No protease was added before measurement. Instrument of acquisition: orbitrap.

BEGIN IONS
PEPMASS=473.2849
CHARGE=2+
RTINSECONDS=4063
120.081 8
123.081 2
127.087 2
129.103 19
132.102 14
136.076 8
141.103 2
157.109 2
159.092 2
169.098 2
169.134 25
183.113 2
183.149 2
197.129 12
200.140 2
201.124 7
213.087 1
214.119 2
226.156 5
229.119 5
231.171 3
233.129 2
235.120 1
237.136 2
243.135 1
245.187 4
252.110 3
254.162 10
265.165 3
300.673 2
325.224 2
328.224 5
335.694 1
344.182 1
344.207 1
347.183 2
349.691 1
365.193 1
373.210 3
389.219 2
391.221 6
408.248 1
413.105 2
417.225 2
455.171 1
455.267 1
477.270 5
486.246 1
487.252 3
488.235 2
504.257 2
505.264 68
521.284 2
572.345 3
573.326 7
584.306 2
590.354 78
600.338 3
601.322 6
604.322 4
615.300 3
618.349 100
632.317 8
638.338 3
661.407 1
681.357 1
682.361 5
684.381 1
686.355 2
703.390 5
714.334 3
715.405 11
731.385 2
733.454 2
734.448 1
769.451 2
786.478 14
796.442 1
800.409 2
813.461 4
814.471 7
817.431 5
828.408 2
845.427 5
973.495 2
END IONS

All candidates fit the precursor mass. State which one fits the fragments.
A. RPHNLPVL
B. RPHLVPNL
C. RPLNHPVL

RPHNLPVL, choice A. Matches among the b and y ions: 9 for A, 4 for B and 7 for C.

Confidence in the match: secure, 99%
Fragment ions: 132.10 is y1, 231.17 is y2, 328.22 is y3, 254.16 is b2, 391.22 is b3, 505.26 is b4, 618.35 is b5, 715.41 is b6, 814.47 is b7, 237.14 is b2-NH3, 373.21 is b3-H2O, 487.25 is b4-H2O, 488.24 is b4-NH3, 600.34 is b5-H2O, 601.32 is b5-NH3, 300.67 is b5-H2O 2+, 349.69 is b6-NH3 2+, 477.27 is a4, 590.35 is a5, 786.48 is a7, 169.13 is internal PV-CO, 197.13 is internal PV, 235.12 is internal PH, 252.11 is internal HN, 365.19 is internal HNL